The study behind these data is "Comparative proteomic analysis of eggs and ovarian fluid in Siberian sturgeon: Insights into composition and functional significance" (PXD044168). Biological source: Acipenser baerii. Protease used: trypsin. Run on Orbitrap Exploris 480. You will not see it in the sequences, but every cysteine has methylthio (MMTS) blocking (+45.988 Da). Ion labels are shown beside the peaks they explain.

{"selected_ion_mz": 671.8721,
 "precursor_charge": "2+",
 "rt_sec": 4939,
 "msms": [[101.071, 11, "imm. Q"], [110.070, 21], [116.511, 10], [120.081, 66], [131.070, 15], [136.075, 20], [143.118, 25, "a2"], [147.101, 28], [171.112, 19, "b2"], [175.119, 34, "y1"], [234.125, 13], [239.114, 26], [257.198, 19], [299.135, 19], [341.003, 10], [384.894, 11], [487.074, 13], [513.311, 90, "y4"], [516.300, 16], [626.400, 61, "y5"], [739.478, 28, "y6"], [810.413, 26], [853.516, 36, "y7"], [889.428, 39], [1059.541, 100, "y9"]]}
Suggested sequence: GLLGCNILPLQR
Confidence in the match: 99%
Chemical formula: C58H103N17O15S2
Calculated mass: 1341.7261 Da
Error: +2.6 ppm
Matched intensity: 53%
Bonds covered: 7 of 11
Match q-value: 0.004
Source protein: 26S proteasome non-ATPase regulatory subunit 9 (PSMD9, A0AAD8CT96)
Residues whose order the peaks leave open: G1-L2, G4-C5, P9-Q11